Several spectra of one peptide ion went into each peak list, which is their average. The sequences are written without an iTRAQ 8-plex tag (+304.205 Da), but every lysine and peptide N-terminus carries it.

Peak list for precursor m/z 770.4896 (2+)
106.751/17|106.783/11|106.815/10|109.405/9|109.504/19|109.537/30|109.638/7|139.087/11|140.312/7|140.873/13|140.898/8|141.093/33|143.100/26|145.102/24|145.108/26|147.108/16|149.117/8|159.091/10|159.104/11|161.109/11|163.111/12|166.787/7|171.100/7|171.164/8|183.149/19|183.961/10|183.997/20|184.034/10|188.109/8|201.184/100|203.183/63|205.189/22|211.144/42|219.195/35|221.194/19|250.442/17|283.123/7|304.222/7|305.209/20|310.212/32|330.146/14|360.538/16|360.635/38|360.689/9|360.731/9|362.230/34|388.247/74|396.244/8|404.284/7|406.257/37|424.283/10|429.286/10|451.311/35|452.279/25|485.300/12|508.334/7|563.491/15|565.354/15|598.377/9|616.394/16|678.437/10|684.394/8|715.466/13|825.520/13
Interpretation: TPLVFLNK (prob. 0.90)
PTMs: only the fixed ones | Elemental formula: C59[13C]14H122N16[15N]2O17 | Calculated mass: 1538.9646 Da | Matched intensity: 15% | Taxon: Arabidopsis thaliana
Assignments:
305.21,intact tag
406.26,b1
451.31,y1
485.30,b2-H2O
565.35,y2
598.38,b3-H2O
616.39,b3
678.44,y3
715.47,b4
825.52,y4

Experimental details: Origin (species): Arabidopsis thaliana. Ion dissociation was performed by HCD.